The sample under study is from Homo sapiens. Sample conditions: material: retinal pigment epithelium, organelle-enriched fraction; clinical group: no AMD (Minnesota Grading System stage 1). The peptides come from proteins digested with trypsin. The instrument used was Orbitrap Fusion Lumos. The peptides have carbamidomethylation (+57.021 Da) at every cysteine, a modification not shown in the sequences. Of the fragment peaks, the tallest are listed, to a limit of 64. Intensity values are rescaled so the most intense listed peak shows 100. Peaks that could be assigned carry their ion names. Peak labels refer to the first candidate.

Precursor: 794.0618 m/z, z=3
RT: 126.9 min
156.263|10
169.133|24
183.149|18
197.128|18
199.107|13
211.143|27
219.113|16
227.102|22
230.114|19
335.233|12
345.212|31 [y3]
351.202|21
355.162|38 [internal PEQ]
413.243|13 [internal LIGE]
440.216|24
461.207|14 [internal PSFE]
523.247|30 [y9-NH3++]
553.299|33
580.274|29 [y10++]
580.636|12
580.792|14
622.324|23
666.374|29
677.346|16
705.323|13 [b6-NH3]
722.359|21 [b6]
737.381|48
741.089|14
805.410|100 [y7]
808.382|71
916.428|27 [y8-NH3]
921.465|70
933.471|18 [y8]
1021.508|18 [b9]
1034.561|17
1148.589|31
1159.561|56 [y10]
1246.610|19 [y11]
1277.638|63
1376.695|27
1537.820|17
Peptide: YMNSLLIGELSPEQPSFEPTK, probable
Modifications: none; Formula: C107H166N24O35S; Calculated mass: 2379.1668 Da; Mass error: -1.4 ppm; Matched intensity: 38%; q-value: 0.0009; Order taken from the database: Y1-L6, I7-E9, P12-E13, P15-E18, P19-K21